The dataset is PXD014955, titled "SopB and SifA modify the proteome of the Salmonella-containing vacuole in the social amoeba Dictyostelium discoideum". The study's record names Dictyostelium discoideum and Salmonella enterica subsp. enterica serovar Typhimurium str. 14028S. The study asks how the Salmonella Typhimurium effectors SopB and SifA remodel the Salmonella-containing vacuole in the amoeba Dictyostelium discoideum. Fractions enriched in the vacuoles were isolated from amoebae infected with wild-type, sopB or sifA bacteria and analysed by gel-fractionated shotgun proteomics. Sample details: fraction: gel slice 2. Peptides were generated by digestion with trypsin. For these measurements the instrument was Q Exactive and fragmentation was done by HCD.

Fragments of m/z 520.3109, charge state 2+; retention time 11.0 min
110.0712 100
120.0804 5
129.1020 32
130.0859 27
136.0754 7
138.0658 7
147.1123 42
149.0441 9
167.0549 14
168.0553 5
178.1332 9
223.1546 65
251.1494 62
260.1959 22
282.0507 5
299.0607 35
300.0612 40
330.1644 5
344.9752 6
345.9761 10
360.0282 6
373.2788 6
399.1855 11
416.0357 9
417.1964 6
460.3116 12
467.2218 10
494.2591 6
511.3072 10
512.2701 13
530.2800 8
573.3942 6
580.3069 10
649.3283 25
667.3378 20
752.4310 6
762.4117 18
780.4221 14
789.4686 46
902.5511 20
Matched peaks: 110.0712 imm H | 129.1020 y1-18 | 130.0859 y1-17 | 147.1123 y1 | 223.1546 a2 | 251.1494 b2 | 260.1959 y2 | 330.1644 internal-LSE | 373.2788 y3 | 417.1964 internal-SEIS | 460.3116 y4 | 467.2218 b4 | 511.3072 precursor-18^2 | 573.3942 y5 | 580.3069 b5 | 649.3283 b6-18 | 667.3378 b6 | 752.4310 a7 | 762.4117 b7-18 | 780.4221 b7 | 789.4686 y7 | 902.5511 y8
Candidate: HLSEISLLK
P(correct): 0.99
Modified residues: none
Monoisotopic mass: 1038.6073 Da
Error: -0.1 ppm
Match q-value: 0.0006
Stretches of unproven order: S3-E4